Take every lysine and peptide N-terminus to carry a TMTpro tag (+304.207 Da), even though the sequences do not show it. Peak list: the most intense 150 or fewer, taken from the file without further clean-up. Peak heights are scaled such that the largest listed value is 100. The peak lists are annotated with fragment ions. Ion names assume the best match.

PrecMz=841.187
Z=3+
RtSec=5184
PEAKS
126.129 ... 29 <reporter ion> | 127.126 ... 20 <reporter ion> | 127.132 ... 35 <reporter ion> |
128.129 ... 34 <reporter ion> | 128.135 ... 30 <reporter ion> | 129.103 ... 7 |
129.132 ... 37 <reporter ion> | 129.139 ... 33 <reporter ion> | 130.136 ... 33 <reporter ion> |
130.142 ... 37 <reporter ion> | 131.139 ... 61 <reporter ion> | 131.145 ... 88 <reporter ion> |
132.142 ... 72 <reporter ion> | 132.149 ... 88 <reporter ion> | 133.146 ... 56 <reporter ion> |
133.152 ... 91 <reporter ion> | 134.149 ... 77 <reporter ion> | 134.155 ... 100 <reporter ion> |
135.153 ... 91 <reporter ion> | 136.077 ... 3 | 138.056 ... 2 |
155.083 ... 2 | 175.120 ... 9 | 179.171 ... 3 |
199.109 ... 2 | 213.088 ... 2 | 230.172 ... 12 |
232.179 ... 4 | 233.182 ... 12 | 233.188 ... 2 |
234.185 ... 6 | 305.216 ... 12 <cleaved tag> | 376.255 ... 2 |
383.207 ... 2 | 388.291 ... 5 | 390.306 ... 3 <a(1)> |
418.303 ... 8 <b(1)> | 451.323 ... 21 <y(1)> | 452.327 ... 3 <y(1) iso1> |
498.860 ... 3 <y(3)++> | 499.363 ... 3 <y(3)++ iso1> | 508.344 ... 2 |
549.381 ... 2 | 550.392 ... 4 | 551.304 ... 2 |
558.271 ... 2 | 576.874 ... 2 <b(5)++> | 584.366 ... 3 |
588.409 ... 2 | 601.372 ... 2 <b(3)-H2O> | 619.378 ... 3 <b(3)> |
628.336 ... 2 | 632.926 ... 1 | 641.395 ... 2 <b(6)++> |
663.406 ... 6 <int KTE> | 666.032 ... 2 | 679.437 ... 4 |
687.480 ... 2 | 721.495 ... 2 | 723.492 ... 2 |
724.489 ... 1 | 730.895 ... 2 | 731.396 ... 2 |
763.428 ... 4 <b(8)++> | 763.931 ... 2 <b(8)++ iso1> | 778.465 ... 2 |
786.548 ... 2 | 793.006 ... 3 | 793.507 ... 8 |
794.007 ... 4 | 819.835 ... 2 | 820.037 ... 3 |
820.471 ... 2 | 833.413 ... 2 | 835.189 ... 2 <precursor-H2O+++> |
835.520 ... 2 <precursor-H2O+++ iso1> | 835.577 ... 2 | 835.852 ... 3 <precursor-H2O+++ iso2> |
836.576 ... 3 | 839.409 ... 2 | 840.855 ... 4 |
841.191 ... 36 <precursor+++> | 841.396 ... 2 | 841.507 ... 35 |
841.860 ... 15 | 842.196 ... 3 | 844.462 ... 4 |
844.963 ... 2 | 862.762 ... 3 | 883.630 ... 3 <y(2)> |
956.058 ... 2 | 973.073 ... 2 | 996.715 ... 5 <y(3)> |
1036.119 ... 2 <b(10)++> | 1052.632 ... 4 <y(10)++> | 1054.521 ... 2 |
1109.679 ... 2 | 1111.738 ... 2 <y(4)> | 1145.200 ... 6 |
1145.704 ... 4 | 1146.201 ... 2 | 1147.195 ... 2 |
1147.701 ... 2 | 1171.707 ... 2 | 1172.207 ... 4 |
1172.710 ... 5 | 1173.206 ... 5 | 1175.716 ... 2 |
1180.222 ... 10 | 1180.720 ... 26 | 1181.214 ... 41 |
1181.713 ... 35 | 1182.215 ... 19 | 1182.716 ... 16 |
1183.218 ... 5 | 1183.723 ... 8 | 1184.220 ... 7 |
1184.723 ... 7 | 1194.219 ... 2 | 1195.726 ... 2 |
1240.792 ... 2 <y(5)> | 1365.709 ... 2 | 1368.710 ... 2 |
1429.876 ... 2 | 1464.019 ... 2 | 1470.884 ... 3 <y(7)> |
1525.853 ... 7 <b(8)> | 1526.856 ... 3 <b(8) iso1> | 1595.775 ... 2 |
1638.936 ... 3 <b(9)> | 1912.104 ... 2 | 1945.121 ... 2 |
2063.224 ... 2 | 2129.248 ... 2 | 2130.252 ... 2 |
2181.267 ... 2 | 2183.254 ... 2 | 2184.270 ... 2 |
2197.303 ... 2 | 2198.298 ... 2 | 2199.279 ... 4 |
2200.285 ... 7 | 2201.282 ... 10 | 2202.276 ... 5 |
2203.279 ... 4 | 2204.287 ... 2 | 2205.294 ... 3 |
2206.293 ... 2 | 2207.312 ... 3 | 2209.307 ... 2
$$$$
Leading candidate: LSNKTEEDIKK
Chance of being right: 99%
Mods: only the fixed ones
Calculated mass: 2520.5269 Da
Share of listed intensity explained: 70%
Cleavages seen: 9 of 10
Protein: Growth arrest-specific protein 7 (Gas7, Q60780)
Protein positions: 306-316
Measured neutral mass: 2520.539 Da
Order not fixed by the main ion series: S2-N3

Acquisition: The biological material was derived from Mus musculus. Hippocampal tissue fractions run on short gels, in-gel trypsin digestion, TMT18-plex labelling, pooled, basic pH RP fractionation, nano C18 90 min gradient LC-MS/MS on Orbitrap Exploris 480, data-dependent HCD. Conditions of this sample: run type: fraction series; material: hippocampus; fraction: 7. For digestion, trypsin was used. Recorded with HCD fragmentation (instrument: Orbitrap Exploris 480).